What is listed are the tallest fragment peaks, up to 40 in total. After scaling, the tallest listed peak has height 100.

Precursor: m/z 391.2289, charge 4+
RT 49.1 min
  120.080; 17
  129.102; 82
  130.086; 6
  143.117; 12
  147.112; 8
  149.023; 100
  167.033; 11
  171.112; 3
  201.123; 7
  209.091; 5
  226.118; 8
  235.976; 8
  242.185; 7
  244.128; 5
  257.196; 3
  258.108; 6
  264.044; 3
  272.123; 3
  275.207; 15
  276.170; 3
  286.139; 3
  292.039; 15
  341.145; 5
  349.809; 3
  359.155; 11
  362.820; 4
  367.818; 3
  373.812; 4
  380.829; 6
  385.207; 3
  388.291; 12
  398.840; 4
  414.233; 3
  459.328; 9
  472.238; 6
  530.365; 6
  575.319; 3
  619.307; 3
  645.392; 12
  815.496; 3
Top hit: DKDLFKAVDAALKK (very strong, 99%)
PTMs: none; Calculated monoisotopic mass: 1560.8875 Da; Explained intensity: 52%; Bond coverage: 11 of 13; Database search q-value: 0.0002; Taxon: Homo sapiens; Precursor neutral mass: 1560.886 Da; Stretches of unproven order: D1-K2, A7-V8
Marked peaks:
m/z 120.080: immonium F
m/z 129.102: y(1)-H2O+
m/z 130.086: y(1)-NH3+
m/z 147.112: y(1)+
m/z 226.118: b(2)-H2O+
m/z 244.128: b(2)+
m/z 257.196: y(2)-H2O+
m/z 258.108: internal DAA
m/z 275.207: y(2)+
m/z 286.139: internal AVD
m/z 341.145: b(3)-H2O+
m/z 359.155: b(3)+
m/z 388.291: y(3)+
m/z 414.233: internal KAVD
m/z 459.328: y(4)+
m/z 472.238: b(4)+
m/z 530.365: y(5)+
m/z 619.307: b(5)+
m/z 645.392: y(6)+
m/z 815.496: y(8)+

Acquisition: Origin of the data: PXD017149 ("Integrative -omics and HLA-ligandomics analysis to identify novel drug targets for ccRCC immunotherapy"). Species of origin: Homo sapiens. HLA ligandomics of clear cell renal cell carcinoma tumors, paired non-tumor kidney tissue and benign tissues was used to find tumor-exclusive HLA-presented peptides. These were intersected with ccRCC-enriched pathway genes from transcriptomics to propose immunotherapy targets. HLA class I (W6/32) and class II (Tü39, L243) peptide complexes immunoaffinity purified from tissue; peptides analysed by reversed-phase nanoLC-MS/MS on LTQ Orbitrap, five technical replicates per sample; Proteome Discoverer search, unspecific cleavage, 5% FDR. The sample: material: tumor tissue; clinical group: clear cell renal cell carcinoma; extract: HLA class II peptides (Tü39 and L243 immunoprecipitation). The peptides under study were measured in the absence of a protease digestion step. Acquisition: HCD on LTQ Orbitrap.